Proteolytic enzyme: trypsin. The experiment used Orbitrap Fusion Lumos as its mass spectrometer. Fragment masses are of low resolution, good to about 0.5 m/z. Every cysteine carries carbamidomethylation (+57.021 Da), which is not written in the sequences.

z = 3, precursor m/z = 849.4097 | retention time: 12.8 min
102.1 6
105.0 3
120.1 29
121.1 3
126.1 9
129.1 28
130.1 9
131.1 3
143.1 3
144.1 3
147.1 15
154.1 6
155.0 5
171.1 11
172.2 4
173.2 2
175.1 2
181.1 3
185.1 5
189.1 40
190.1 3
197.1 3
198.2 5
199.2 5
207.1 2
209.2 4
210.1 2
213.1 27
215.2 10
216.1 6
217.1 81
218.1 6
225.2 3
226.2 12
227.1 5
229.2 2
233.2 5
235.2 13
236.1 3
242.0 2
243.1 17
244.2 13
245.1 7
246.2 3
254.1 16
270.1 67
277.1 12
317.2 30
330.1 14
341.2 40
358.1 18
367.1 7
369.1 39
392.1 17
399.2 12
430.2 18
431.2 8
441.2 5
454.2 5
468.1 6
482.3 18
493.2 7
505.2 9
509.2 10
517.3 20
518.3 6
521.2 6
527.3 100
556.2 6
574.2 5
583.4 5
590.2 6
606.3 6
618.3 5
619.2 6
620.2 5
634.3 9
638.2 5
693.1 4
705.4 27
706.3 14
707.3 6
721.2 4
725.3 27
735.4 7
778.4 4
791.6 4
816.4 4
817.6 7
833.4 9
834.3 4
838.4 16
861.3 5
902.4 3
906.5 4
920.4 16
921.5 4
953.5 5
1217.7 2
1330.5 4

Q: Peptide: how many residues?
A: 23 residues.

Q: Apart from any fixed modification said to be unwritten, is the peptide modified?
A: No modifications to list.

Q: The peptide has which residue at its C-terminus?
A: Lysine, symbol K.

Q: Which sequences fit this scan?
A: SELEDFELDKSADFSQSTSIGIK, 0.99

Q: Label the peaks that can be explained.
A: 120.1 [Imm-F]; 129.1 [y1-H2O+]; 147.1 [y1+]; 189.1 [a2+]; 217.1 [b2+]; 243.1 [y2-NH3+]; 317.2 [y3+]; 330.1 [b3+]; 430.2 [y4+]; 441.2 [b4-H2O+]; 482.3 [b8++]; 517.3 [y5+]; 518.3 [y5+ isotope]; 556.2 [b5-H2O+]; 574.2 [b5+]; 618.3 [y6+]; 705.4 [y7+]; 706.3 [y7+ isotope]; 721.2 [b6+]; 833.4 [y8+]; 834.3 [y8+ isotope]; 920.4 [y9+]

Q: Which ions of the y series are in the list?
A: y1, y3, y4, y5, y6, y7, y8 and y9.

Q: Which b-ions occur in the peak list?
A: b2, b3, b5, b6 and b8.